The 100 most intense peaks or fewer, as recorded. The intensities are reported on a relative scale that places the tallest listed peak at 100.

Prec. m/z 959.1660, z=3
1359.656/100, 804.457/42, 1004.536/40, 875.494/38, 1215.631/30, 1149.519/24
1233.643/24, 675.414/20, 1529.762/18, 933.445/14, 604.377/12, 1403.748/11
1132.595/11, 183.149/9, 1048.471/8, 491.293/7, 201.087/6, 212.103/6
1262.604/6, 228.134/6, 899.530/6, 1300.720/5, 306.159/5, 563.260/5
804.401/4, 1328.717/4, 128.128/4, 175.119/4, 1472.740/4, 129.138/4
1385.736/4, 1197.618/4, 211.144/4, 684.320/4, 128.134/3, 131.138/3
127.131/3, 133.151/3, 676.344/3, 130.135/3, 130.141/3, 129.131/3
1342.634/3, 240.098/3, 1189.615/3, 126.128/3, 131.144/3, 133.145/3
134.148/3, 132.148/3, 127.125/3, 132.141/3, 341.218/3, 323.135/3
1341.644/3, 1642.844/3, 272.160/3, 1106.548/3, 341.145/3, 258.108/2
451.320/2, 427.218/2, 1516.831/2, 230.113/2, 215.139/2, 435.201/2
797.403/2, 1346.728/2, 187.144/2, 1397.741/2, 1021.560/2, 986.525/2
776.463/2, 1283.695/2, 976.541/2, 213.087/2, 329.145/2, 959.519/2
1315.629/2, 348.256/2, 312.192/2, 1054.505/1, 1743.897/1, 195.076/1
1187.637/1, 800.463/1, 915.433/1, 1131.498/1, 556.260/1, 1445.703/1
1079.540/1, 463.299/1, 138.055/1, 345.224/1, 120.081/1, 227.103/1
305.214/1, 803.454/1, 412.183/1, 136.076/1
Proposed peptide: [TMTpro]-WLAEAEQTLGLPITDEQIQEMR
Confidence: confident, 99%
Chemical formula: C120[13C]7H204N30[15N]2O41S | Theoretical neutral mass: 2874.4758 Da | Precursor error: +0.1 ppm | Intensity explained: 89% | Bonds covered: 21 of 21 | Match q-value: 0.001 | Protein match: Adenylosuccinate lyase (Adsl, A6HSY1) | Position in protein: 45-66 | Residues the ladder does not order: none
Matched peaks:
- 126.13: tag reporter
- 127.13: tag reporter
- 127.13: tag reporter
- 128.13: tag reporter
- 128.13: tag reporter
- 129.13: tag reporter
- 129.14: tag reporter
- 130.14: tag reporter
- 130.14: tag reporter
- 131.14: tag reporter
- 131.14: tag reporter
- 132.14: tag reporter
- 132.15: tag reporter
- 133.15: tag reporter
- 133.15: tag reporter
- 134.15: tag reporter
- 175.12: y1
- 183.15: internal LP-CO
- 187.14: internal TL-CO
- 201.09: internal AE
- 211.14: internal LP
- 212.10: internal QT-H2O
- 215.14: internal TL
- 230.11: internal QT
- 240.10: internal EQ-H2O
- 258.11: internal EQ
- 272.16: internal TLG
- 305.21: whole tag
- 306.16: y2
- 312.19: internal PIT
- 329.15: internal AEQ
- 427.22: internal PITD
- 435.20: y3
- 463.30: a1
- 491.29: b1
- 556.26: internal PITDE
- 563.26: y4
- 604.38: b2
- 675.41: b3
- 676.34: y5
- 684.32: internal PITDEQ
- 776.46: a4
- 804.40: y6
- 804.46: b4
- 875.49: b5
- 915.43: y7-H2O
- 933.45: y7
- 976.54: a6
- 986.53: b6-H2O
- 1004.54: b6
- 1048.47: y8
- 1132.60: b7
- 1149.52: y9
- 1215.63: b8-H2O
- 1233.64: b8
- 1262.60: y10
- 1328.72: b9-H2O
- 1341.64: y11-H2O
- 1342.63: y11-NH3
- 1346.73: b9
- 1359.66: y11
- 1385.74: b10-H2O
- 1403.75: b10
- 1472.74: y12
- 1516.83: b11
- 1529.76: y13
- 1642.84: y14
- 1743.90: y15

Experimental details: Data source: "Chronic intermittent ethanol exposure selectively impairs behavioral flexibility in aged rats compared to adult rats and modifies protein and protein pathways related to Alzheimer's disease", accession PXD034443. Sample source (organism): Rattus norvegicus. Experimental condition: material: hippocampus; time: young adult (8 weeks old at start); tmt mix: ethanol gavage and water gavage rats; fraction: 21. The sample was digested using trypsin. Mass spectrometer used: Q Exactive HF.